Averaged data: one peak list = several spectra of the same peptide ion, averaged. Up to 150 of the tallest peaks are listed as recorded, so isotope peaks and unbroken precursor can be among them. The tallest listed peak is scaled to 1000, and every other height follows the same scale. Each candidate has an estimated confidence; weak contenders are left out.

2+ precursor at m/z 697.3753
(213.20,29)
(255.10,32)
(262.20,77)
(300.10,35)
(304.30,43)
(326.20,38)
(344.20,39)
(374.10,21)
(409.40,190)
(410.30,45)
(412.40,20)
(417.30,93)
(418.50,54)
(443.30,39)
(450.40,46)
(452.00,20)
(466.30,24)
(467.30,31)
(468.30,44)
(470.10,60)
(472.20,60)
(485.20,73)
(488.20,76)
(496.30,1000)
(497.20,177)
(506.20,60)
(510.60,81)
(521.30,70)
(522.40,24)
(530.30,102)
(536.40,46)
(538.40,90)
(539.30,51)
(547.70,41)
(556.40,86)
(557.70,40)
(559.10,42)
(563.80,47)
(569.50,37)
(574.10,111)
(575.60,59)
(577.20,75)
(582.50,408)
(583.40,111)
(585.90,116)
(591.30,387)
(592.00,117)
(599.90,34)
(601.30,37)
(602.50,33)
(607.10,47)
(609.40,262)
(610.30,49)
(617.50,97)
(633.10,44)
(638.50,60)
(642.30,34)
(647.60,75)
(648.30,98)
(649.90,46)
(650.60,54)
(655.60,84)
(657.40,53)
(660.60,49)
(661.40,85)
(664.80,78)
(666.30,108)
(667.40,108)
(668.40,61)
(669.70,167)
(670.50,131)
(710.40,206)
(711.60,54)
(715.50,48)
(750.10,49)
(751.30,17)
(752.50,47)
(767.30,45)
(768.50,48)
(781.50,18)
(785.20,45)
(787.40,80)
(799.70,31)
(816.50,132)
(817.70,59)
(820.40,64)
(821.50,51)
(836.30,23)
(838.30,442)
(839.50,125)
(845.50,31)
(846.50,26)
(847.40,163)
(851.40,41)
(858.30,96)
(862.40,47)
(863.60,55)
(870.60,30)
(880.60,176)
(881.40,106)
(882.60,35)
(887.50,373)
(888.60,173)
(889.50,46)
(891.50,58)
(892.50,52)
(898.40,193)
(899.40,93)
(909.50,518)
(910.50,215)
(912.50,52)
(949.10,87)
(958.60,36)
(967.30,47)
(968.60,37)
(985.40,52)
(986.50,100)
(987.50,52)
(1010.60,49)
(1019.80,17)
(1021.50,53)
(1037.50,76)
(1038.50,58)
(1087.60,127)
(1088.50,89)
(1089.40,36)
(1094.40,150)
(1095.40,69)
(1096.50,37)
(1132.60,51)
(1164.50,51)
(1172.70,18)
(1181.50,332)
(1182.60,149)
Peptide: VLSGQAQTISFSR
Estimated confidence: very high, 99%
Alternatives: none found
Calculated mass: 1392.7361 Da
Share of listed intensity explained: 50%
Bond coverage: 10 of 12
Species: Schizosaccharomyces pombe
Order not shown by the fragments: V1-L2, S12-R13
Fragment matches: 262.20 -> y2+, 409.40 -> y3+, 496.30 -> y4+, 609.40 -> y5+, 710.40 -> y6+, 838.30 -> y7+, 909.50 -> y8+, 1037.50 -> y9+, 1094.40 -> y10+, 1181.50 -> y11+, 591.30 -> y11++, 213.20 -> b2+, 300.10 -> b3+, 485.20 -> b5+, 556.40 -> b6+, 898.40 -> b9+, 985.40 -> b10+, 1132.60 -> b11+, 820.40 -> y7-H2O+, 891.50 -> y8-H2O+, 582.50 -> y11-H2O++, 467.30 -> b5-H2O+, 468.30 -> b5-NH3+, 538.40 -> b6-H2O+, 666.30 -> b7-H2O+, 768.50 -> b8-NH3+, 880.60 -> b9-H2O+, 968.60 -> b10-NH3+, 410.30 -> y3+ iso1, 497.20 -> y4+ iso1, 610.30 -> y5+ iso1, 711.60 -> y6+ iso1, 881.40 -> b9-H2O+ iso1, 899.40 -> b9+ iso1, 910.50 -> y8+ iso1, 1038.50 -> y9+ iso1, 1095.40 -> y10+ iso1, 1182.60 -> y11+ iso1

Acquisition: Origin (species): Schizosaccharomyces pombe. The spectra were recorded with CID fragmentation. MS2 resolution: low (0.5 m/z tolerance).